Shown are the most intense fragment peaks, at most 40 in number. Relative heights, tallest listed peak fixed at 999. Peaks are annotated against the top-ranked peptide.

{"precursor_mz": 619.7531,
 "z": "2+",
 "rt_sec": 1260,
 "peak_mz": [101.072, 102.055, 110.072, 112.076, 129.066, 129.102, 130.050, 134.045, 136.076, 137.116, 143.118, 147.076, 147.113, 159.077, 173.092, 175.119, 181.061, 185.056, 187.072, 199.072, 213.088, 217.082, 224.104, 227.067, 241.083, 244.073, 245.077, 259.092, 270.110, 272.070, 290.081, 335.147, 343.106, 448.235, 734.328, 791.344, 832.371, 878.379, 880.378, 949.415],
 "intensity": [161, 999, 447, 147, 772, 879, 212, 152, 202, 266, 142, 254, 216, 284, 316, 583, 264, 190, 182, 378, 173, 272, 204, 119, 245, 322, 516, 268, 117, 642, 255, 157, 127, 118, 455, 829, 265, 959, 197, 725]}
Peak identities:
175.119: y(1) +R
335.147: y(2) +C(cam)
448.235: y(3) +L
734.328: y(6) +N(deam)GN
791.344: y(7) +G
878.379: y(8) +S
949.415: y(9) +A
290.081: b(2) +EC(cam)
272.070: b(2)-H2O
343.106: b(3)-H2O
102.055: a(1)
159.077: internal-AS
Assignment: EC(cam)ASGN(deam)GNLC(cam)R (confidence 0.75); else EC(cam)ASGNGN(deam)LC(cam)R (confidence 0.25)
The site of the modification is ambiguous.
Protein match: Fibrillin-1 (FBN1, P35555); Position in protein: 1933-1943; Protein's organism: Homo sapiens

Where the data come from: Material from Homo sapiens was analysed. The sample: material: breast tumour tissue (FFPE) spiked with super-SILAC mix. Acquired with HCD fragmentation.